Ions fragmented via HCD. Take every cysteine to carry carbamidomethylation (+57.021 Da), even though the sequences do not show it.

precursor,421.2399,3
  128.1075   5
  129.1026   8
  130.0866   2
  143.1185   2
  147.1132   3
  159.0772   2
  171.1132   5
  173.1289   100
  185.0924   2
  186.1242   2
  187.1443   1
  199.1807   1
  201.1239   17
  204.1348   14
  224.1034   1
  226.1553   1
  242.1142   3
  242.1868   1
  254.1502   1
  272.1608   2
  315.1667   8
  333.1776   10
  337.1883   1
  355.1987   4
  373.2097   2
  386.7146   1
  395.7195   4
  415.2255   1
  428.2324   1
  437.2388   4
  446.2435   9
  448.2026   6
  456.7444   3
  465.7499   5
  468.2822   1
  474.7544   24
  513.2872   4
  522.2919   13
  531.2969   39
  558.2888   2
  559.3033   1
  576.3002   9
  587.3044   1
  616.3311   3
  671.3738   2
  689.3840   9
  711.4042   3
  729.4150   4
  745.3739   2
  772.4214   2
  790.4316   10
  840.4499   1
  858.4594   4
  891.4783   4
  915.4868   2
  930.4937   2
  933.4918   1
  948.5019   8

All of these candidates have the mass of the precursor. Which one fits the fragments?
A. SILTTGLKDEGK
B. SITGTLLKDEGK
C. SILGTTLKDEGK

C, namely SILGTTLKDEGK.

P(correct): 0.99
What each peak is: 147.1132 y1, 204.1348 y2, 333.1776 y3, 448.2026 y4, 576.3002 y5, 689.3840 y6, 790.4316 y7, 395.7195 y7++, 891.4783 y8, 446.2435 y8++, 948.5019 y9, 474.7544 y9++, 531.2969 y10++, 201.1239 b2, 129.1026 y1-H2O, 130.0866 y1-NH3, 186.1242 y2-H2O, 315.1667 y3-H2O, 558.2888 y5-H2O, 671.3738 y6-H2O, 772.4214 y7-H2O, 386.7146 y7-H2O++, 437.2388 y8-H2O++, 930.4937 y9-H2O, 465.7499 y9-H2O++, 522.2919 y10-H2O++, 173.1289 a2, 143.1185 int(LG-CO), 159.0772 int(GT), 171.1132 int(LG), 242.1868 int(LK), 254.1502 int(LGT-H2O), 272.1608 int(LGT), 373.2097 int(LGTT)